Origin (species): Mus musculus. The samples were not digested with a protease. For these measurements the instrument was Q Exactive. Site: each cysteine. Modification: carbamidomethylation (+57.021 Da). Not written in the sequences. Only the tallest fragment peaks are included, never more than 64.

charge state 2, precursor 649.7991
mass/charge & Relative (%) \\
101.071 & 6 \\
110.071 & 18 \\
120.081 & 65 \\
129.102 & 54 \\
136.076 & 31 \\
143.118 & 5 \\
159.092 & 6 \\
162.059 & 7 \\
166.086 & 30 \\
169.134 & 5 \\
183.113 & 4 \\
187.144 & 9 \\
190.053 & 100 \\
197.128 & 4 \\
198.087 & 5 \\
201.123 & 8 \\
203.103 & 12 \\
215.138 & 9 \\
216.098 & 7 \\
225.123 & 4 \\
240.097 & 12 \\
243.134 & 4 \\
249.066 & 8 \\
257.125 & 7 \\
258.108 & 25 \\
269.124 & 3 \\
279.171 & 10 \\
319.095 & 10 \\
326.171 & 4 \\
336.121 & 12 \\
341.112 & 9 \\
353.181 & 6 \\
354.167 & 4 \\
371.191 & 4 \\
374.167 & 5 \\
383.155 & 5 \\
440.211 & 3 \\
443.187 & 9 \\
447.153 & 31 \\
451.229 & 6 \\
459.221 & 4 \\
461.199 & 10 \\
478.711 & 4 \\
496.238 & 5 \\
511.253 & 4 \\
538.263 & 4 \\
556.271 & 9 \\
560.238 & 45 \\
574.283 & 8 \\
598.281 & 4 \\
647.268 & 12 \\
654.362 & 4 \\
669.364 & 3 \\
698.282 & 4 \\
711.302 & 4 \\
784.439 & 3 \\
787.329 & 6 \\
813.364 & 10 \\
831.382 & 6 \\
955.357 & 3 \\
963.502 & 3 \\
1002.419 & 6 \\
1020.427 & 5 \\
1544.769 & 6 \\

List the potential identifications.
- (ac)-M(ox)EQLSSANTLF (99%)

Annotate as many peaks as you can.
m/z 101.071: imm(Q)
m/z 120.081: imm(F)
m/z 162.059: a1
m/z 166.086: y1
m/z 183.113: LS-H2O internal
m/z 187.144: TL-CO internal
m/z 190.053: b1
m/z 197.128: TL-H2O internal
m/z 198.087: NT-H2O internal
m/z 201.123: LS internal
m/z 215.138: TL internal
m/z 216.098: NT internal
m/z 240.097: EQ-H2O internal
m/z 258.108: EQ internal
m/z 279.171: y2
m/z 319.095: b2
m/z 353.181: EQL-H2O internal
m/z 371.191: EQL internal
m/z 374.167: SANT internal
m/z 383.155: b3-CH4SO
m/z 447.153: b3
m/z 496.238: b4-CH4SO
m/z 560.238: b4
m/z 647.268: b5
m/z 787.329: b7-H2O
m/z 1002.419: b9-H2O
m/z 1020.427: b9